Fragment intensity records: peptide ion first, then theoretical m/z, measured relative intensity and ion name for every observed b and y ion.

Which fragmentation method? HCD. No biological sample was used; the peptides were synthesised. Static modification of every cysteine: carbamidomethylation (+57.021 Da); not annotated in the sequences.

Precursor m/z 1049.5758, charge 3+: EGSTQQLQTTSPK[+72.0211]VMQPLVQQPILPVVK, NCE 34
147.113 17 y1
173.128 29 y3(2+)
187.071 11 b2
246.181 18 y2
442.302 100 y4
555.386 31 y5
744.352 13 b7
765.523 60 y7
973.458 14 b9
1021.640 23 y9
1120.709 16 y10
1127.573 16 b20(2+)
1330.846 72 y12
1458.707 13 b13

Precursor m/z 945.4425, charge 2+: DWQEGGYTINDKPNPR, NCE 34
175.119 49 y1
272.172 23 y2
302.114 33 b2
430.172 20 b3
483.267 94 y4
559.215 13 b4
611.362 100 y5
666.339 15 y12(2+)
726.389 31 y6
840.432 49 y7
953.516 33 y8
1054.564 52 y9
1217.627 15 y10
1274.649 24 y11
1331.670 95 y12
1460.713 61 y13

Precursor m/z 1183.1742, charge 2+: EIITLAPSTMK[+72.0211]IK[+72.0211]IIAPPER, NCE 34
175.119 17 y1
401.214 2 y3
498.267 100 y4
569.304 34 y5
682.388 12 y6
795.472 11 y7
995.588 17 y8
1108.672 8 y9
1308.789 8 y10
1439.829 6 y11
1540.877 3 y12
1627.909 4 y13
1724.962 81 y14
1795.999 16 y15
1909.083 4 y16

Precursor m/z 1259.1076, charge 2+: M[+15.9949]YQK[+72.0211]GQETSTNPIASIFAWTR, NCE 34
175.119 100 y1
276.167 22 y2
311.106 26 b2
439.165 53 b3
462.246 27 y3
533.283 39 y4
680.352 74 y5
793.436 10 y6
880.468 53 y7
951.505 38 y8
1161.641 85 y10
1275.684 26 y11
1463.764 28 y13
1564.812 35 y14
1693.854 15 y15
1878.934 16 y17

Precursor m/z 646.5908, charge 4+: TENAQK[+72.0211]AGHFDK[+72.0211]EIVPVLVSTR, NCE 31
175.119 20 y1
231.098 16 b2
345.140 11 b3
363.199 7 y3
372.680 4 b6(2+)
386.240 27 y7(2+)
408.198 1 b7(2+)
416.178 3 b4
462.267 12 y4
505.239 4 b9(2+)
571.941 4 b14(3+)
575.351 47 y5
636.286 2 b11(2+)
637.315 5 b16(3+)
674.420 17 y6
736.344 4 b12(2+)
744.352 2 b6
771.472 100 y7
800.866 23 b13(2+)
870.541 5 y8
872.411 1 b8
906.942 5 b15(2+)
920.502 1 y16(2+)
1005.002 2 b17(2+)
1271.565 2 b11
1600.724 1 b13

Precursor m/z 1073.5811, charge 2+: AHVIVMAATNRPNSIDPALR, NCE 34
175.119 15 y1
209.103 11 b2
308.172 12 b3
421.256 5 b4
456.293 100 y4
520.324 3 b5
651.365 2 b6
722.402 2 b7
793.439 1 b8
982.532 2 y9
1690.869 15 b16

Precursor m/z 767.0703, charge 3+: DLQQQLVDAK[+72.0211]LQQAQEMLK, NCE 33
147.113 70 y1
229.118 61 b2
260.197 39 y2
357.177 36 b3
360.191 6 y6(2+)
391.237 33 y3
424.221 7 y7(2+)
485.235 28 b4
520.280 34 y4
613.294 43 b5
648.339 34 y5
719.376 87 y6
726.378 54 b6
825.446 24 b7
826.436 12 b14(2+)
847.434 70 y7
940.473 20 b8
975.493 93 y8
1011.511 29 b9
1088.577 100 y9
1211.627 6 b10
1288.693 21 y10
1359.730 7 y11
1474.757 12 y12